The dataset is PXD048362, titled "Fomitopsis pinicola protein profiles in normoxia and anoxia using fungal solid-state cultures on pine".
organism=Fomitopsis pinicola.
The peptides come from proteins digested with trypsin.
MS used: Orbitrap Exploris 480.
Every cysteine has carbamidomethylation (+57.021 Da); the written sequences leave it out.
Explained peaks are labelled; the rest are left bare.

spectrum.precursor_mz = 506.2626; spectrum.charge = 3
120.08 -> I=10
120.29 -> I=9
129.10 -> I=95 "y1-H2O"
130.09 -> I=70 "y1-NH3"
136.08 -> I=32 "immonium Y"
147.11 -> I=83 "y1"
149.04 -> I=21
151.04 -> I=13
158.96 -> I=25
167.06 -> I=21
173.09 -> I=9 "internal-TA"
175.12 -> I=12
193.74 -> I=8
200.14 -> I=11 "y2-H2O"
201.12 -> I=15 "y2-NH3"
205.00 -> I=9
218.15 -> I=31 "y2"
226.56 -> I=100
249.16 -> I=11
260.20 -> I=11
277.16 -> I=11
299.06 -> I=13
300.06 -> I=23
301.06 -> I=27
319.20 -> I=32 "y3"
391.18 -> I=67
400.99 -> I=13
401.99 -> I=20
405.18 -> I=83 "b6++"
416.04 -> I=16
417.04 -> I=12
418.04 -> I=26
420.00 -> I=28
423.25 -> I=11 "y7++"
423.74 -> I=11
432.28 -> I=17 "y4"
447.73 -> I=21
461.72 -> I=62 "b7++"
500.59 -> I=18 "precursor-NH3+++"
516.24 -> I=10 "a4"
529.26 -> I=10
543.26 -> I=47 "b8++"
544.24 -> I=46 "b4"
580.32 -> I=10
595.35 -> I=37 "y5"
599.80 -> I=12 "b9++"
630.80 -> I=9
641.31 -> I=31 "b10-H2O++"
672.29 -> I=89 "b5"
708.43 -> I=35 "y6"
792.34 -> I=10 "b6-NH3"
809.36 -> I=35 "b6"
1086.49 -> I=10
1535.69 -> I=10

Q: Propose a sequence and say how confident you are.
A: EREEQHLYLTAK - almost certain